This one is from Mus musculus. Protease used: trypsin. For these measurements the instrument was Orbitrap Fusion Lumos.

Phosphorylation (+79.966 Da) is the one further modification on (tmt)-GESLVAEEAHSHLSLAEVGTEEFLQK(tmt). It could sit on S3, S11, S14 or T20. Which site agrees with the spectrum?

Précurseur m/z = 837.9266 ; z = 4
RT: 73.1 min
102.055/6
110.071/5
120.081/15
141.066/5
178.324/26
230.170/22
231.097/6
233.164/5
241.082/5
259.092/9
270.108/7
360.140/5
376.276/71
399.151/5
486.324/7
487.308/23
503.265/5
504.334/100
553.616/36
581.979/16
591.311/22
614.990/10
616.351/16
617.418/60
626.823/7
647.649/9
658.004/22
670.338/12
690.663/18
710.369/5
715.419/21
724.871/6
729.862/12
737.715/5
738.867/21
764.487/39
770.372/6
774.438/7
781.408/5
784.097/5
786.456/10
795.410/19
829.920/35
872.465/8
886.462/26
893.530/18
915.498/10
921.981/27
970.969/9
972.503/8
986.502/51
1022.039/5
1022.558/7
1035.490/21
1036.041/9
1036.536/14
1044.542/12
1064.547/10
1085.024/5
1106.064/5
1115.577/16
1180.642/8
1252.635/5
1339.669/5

The modification is placed on S14, which gives (tmt)-GESLVAEEAHSHLS(ph)LAEVGTEEFLQK(tmt). The assignment to S14 agrees with b11++ at 670.338, b12++ at 738.867 and b13++ at 795.410, while the assignment to S11 does not. S14 fits b17+++ at 690.663, b16++ at 970.969 and b17++ at 1035.490; the alternative, T20, fails to. Compatible with b5 at 715.419, b12++ at 738.867 and b13++ at 795.410: S14. Not compatible: S3.

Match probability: 0.99
Explained peaks:
y2 504.33
y1 376.28
y3 617.42
b17-H3PO4++ 986.50
y4 764.49
b14-H3PO4++ 829.92
b16-H3PO4++ 921.98
b15-H3PO4++ 886.46
y2-NH3 487.31
intact tag 230.17
b5 715.42
b12++ 738.87
b17++ 1035.49
b13++ 795.41
b17+++ 690.66
y5 893.53
b9 1115.58
b4 616.35
immonium F 120.08
b18-H3PO4++ M+1 1036.54
b12-H2O++ 729.86
b11++ 670.34
b8 1044.54
b6 786.46
b7 915.50
b19-H3PO4++ 1064.55
b18-H3PO4++ 1036.04
b16++ 970.97
internal EE 259.09
b16+++ 647.65
y8 1180.64
b10++ 626.82
y2-H2O 486.32
internal TE 231.10
immonium E 102.06
b3 503.27
b10 1252.64
b18++ 1085.02
internal EE-H2O 241.08
immonium H 110.07
internal TEE 360.14
b11 1339.67